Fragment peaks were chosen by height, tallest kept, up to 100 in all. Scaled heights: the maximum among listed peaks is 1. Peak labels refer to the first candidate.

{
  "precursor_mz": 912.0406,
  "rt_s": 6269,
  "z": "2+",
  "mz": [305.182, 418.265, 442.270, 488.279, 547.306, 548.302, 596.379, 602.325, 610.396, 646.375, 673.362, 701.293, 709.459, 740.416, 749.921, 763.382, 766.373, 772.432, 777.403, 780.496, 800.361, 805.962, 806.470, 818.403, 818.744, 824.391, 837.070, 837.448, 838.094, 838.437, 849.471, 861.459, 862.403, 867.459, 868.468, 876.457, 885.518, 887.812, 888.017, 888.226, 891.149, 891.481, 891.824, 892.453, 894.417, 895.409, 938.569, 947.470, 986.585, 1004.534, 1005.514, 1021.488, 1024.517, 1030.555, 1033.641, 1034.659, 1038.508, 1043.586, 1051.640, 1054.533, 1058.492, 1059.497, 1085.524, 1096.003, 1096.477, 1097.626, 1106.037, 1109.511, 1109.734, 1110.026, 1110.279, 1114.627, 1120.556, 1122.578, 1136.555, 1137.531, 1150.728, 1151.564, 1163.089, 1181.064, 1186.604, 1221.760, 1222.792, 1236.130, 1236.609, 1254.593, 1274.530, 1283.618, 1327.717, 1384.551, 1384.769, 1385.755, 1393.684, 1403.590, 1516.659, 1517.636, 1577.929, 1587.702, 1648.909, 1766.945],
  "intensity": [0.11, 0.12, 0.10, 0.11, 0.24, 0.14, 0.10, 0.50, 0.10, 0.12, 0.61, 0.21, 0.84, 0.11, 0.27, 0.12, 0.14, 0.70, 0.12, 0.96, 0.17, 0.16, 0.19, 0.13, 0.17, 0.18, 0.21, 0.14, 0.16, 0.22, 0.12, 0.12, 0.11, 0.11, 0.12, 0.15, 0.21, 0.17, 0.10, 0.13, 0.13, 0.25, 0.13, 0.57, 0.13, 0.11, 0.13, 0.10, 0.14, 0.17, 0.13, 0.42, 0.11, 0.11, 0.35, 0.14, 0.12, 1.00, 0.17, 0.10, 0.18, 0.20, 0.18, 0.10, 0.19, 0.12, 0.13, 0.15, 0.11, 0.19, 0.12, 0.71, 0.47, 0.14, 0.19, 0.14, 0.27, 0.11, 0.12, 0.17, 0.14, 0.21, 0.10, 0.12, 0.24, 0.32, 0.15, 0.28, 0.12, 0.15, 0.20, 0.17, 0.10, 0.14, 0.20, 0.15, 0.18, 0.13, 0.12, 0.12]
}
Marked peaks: {"488.279": "y4", "602.325": "y5", "610.396": "b7", "673.362": "y6", "709.459": "b8", "740.416": "y16-H2O^2+", "772.432": "y7", "780.496": "b9", "805.962": "y17^2+", "806.470": "y17^2+ isotope", "885.518": "y8", "938.569": "b11", "1033.641": "b12-H2O", "1043.586": "y10", "1051.640": "b12", "1114.627": "y11", "1150.728": "b13", "1221.760": "b14", "1327.717": "y14", "1384.769": "y15", "1577.929": "b17"}
Top candidate: IVILGGGVAGTIVANQ(+0.98)LAR - probable, 90%
Mods: deamidation on Q16; Mass error: -0.5 ppm; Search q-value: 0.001

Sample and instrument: The study develops a proteomic stable isotope probing method that identifies and quantifies 15N incorporation into thousands of proteins from microbial community samples. It was validated with acid mine drainage biofilm standards of known 15N enrichment and then used to follow 15N flow from established into regrowing biofilms over time. These runs are repeat injections of one dynamic SIP sample at the first time point. Experimental condition: organism: acid mine drainage microbial community; material: biofilm; time: time point 0; setting: laboratory bioreactor, 40 °C, aerobic. Protease for the digest: trypsin. Instrument = LTQ Orbitrap Velos; fragmentation = CID.